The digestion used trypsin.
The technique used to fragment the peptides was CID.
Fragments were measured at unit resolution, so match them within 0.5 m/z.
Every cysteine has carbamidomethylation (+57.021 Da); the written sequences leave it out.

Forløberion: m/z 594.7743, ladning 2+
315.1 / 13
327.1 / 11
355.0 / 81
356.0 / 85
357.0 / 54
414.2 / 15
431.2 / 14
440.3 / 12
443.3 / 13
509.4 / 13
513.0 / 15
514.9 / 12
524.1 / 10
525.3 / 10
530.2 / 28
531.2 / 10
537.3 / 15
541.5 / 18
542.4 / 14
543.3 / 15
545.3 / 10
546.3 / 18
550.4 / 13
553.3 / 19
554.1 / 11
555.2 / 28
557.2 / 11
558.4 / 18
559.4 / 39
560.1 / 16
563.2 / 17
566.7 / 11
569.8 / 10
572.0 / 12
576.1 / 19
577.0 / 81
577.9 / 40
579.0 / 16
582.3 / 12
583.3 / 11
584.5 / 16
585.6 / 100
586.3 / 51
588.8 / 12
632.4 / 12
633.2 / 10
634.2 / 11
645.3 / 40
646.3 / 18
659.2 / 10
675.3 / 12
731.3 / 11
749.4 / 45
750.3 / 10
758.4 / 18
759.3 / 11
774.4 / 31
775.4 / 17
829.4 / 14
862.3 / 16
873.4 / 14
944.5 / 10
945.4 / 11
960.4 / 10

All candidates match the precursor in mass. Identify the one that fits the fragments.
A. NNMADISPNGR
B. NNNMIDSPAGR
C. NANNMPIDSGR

A; NNMADISPNGR.

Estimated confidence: 99%
Fragment ions:
prec-H2O++: 585.6
y5: 530.2
y7: 758.4
b5: 546.3
b4-NH3: 414.2
y8: 829.4
b4: 431.2
y4: 443.3
y7 13C: 759.3
y9: 960.4
y5 13C: 531.2
b6: 659.2